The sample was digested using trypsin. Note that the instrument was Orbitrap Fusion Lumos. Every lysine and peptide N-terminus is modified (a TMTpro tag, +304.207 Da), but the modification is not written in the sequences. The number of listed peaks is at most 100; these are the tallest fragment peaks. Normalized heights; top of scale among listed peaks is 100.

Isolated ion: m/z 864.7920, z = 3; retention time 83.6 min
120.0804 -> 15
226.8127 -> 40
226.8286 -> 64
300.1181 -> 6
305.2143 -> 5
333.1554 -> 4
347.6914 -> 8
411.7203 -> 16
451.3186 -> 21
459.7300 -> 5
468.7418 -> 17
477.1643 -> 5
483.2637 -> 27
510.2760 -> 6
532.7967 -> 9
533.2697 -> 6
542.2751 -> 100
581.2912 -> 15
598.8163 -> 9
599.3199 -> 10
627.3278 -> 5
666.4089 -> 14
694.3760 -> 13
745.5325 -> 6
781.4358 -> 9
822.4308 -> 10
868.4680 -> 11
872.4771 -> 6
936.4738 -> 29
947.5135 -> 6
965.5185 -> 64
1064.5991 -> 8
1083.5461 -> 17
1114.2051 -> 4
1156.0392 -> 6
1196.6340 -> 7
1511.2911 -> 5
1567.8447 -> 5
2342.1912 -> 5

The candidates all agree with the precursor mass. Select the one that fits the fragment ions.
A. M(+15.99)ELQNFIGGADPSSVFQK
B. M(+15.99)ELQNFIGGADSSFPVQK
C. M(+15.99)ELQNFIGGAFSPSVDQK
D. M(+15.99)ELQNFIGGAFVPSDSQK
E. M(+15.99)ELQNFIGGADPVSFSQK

Candidate D, M(+15.99)ELQNFIGGAFVPSDSQK.

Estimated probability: 99%
Peak identities:
y6: 965.52
b5: 936.47
y6²⁺: 483.26
y1: 451.32
b6: 1083.55
b2: 581.29
F immonium: 120.08
y3: 666.41
b3: 694.38
y5: 868.47
b4: 822.43
y4: 781.44
y7²⁺: 532.80
y7: 1064.60
b7: 1196.63
b5-CH4SO: 872.48
y6-H2O: 947.51
PSD internal: 300.12
intact tag: 305.21
GGAF internal: 333.16